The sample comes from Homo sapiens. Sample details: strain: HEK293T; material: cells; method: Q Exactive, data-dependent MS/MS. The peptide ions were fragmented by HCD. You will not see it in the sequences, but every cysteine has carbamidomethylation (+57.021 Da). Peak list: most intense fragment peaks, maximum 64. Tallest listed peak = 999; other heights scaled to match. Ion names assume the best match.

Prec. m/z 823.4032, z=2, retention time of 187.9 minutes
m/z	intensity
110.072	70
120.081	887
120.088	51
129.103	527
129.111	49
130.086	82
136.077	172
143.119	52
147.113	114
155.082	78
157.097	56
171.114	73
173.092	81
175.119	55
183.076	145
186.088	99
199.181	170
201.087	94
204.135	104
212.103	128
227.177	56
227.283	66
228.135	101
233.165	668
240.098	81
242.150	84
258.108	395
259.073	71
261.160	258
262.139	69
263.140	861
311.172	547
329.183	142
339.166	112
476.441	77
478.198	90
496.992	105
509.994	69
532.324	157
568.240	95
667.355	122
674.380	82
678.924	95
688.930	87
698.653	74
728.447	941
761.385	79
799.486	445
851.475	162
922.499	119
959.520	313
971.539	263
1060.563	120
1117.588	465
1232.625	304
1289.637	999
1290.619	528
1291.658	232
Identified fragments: y(2) at 263.14 | y(4) at 532.32 | y(6) at 728.45 | y(7) at 799.49 | y(8) at 959.52 | y(9) at 1060.56 | y(10) at 1117.59 | y(11) at 1232.63 | y(12) at 1289.64 | b(2) at 201.09 | b(3) at 258.11 | b(2)-H2O at 183.08 | b(3)-H2O at 240.10 | b(4)-H2O at 339.17 | b(7)-H2O at 568.24 | a(2) at 173.09 | int GV-CO at 129.10 | int GV at 157.10 | int AGV at 228.14 | imm F at 120.08
Suggested sequence: EAGVGN[Deamidated]GTCAPVRLPF [near certain, 99%]
Molecular formula: C71H112N20O23S
Mass error: -0.7 ppm
Backbone bonds with an ion: 11 of 15
Source protein: m7GpppX diphosphatase (DCPS, Q96C86)
Organism: Homo sapiens
Measured neutral mass: 1644.792 Da